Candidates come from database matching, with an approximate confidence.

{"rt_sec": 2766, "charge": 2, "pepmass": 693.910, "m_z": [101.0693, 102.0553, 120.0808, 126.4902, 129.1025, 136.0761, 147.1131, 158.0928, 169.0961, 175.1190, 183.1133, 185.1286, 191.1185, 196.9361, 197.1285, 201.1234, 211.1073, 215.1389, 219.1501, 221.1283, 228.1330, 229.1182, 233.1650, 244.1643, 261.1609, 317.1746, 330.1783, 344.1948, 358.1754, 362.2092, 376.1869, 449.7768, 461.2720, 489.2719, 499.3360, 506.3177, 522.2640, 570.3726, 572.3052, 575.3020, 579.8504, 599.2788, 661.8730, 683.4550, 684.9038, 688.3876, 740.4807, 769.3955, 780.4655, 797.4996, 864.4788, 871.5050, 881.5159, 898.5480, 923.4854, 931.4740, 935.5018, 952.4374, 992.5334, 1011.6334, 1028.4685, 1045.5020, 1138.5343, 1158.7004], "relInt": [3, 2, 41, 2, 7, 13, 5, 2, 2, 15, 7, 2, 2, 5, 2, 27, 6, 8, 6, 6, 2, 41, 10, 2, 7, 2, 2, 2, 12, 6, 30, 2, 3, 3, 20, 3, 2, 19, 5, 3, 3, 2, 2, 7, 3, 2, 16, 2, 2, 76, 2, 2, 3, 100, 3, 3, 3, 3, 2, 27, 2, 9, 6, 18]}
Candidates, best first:
1) EVFLTGGLAPVKR - 99%
Modifications: none | Theoretical neutral mass: 1385.8031 Da | Cleavages seen: 9 of 12 | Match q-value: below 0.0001 | Organism: Sordaria macrospora | Neutral mass: 1385.805 Da | Residues whose order the peaks leave open: E1-V2, P10-K12
Peak identities: [(898.5480, "y9"), (797.4996, "y8"), (229.1182, "b2"), (120.0808, "imm F"), (376.1869, "b3"), (201.1234, "a2"), (1011.6334, "y10"), (499.3360, "y4"), (570.3726, "y5"), (1158.7004, "y11"), (740.4807, "y7"), (175.1190, "y1"), (358.1754, "b3-18"), (233.1650, "int(FL-28)"), (215.1389, "int(LT)"), (261.1609, "int(FL)"), (683.4550, "y6"), (211.1073, "b2-18"), (362.2092, "int(FLT)"), (572.3052, "b5-18"), (579.8504, "y11^2"), (506.3177, "y10^2"), (684.9038, "p-18^2"), (489.2719, "b4"), (881.5159, "y9-17"), (449.7768, "y9^2"), (197.1285, "int(PV)"), (344.1948, "int(FLT-18)"), (169.0961, "int(AP)"), (780.4655, "y8-17"), (228.1330, "int(GGL)"), (185.1286, "int(LA)"), (102.0553, "a1"), (158.0928, "y1-17")]

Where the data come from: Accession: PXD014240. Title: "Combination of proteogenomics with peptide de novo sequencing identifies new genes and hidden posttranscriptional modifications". The sample analysed here came from Sordaria macrospora. The sample: strain: R19027 (wild type); genotype: wild type; genome: PRJNA391581; material: mycelium; time: 7 days; medium: BMM liquid medium; method: trypsin digestion, pH 8. Proteins were proteolysed with trypsin.